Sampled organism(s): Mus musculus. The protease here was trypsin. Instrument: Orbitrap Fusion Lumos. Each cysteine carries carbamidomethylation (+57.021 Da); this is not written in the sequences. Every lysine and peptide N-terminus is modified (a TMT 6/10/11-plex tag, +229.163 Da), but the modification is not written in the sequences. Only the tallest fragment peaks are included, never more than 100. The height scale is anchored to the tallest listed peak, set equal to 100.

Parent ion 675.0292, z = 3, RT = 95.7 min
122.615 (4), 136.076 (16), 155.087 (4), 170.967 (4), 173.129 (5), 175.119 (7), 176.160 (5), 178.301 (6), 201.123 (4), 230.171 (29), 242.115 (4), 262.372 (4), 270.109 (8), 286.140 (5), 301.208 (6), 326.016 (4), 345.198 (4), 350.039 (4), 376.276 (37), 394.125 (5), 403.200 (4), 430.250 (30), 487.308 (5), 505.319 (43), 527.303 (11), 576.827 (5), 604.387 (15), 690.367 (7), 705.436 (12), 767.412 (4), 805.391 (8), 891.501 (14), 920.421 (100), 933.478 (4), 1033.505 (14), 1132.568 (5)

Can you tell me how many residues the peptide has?
14 residues.

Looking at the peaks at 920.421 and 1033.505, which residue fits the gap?
The gap is 113.084, which matches leucine or isoleucine (L/I), residue mass 113.084.

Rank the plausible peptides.
AEPYDDIVGETVEK
Match confidence: almost certain, 99%
Alternative assignments: none in contention

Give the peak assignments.
136.076 -> imm(Y), 173.129 -> int. TV-CO, 201.123 -> int. TV, 230.171 -> whole tag, 286.140 -> int. VGE, 301.208 -> b(1)+, 376.276 -> y(1)+, 394.125 -> int. YDD, 430.250 -> b(2)+, 487.308 -> y(2)-H2O+, 505.319 -> y(2)+, 527.303 -> b(3)+, 604.387 -> y(3)+, 690.367 -> b(4)+, 705.436 -> y(4)+, 805.391 -> b(5)+, 891.501 -> y(6)+, 920.421 -> b(6)+, 1033.505 -> b(7)+, 1132.568 -> b(8)+

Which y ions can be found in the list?
y1, y2, y3, y4 and y6.

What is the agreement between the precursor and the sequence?
Theoretical m/z 675.0260; mass error +4.7 ppm.

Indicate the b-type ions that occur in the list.
b1, b2, b3, b4, b5, b6, b7 and b8.